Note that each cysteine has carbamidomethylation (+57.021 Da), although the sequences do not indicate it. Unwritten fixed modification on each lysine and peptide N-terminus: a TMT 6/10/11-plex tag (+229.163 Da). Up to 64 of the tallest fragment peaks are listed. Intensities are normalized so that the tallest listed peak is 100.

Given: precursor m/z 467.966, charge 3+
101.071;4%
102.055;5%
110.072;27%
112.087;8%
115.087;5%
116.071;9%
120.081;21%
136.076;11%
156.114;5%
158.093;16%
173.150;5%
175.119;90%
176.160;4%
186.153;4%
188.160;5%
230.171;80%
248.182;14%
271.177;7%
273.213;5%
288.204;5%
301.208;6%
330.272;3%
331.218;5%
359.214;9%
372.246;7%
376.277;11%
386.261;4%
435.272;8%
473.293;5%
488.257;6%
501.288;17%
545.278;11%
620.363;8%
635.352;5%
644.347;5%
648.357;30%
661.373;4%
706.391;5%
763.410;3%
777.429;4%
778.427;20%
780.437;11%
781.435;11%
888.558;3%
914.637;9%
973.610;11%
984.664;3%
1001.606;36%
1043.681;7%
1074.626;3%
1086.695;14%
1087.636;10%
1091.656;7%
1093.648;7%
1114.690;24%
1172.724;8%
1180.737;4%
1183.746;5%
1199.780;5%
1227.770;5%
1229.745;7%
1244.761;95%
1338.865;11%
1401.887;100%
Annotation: 175.119 [y1]; 288.204 [y2]; 914.637 [y6]; 1043.681 [y7]; 359.214 [b1]; 488.257 [b2]; 545.278 [b3]; 644.347 [b4]; 1001.606 [b5]; 1114.690 [b6]; 1227.770 [b7]; 158.093 [y1-NH3]; 271.177 [y2-NH3]; 331.218 [a1]; 973.610 [a5]; 1086.695 [a6]; 1199.780 [a7]; 1401.887 [precursor]; 102.055 [Imm-E]; 112.087 [Imm-R-NH3]; 230.171 [whole tag]
Ranking:
1) EEGVKLLR (0.99)
PTMs: only the fixed ones; Monoisotopic mass: 1400.8757 Da; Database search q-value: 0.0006

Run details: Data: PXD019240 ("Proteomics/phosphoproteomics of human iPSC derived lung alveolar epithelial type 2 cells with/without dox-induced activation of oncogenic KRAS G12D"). Species sampled: Homo sapiens. Conditions of this sample: strain: iPSC line with NKX2-1 GFP and SFTPC tdTomato reporters; material: iPSC-derived alveolar epithelial type 2 cells; genotype: doxycycline-inducible KRAS G12D in AAVS1; extract: whole proteome; tmt mix: doxycycline vs vehicle. Digestion enzyme: trypsin. The measurements were made on Q Exactive HF-X. Fragment peaks have been charge-reduced to 1+ wherever their charge could be determined.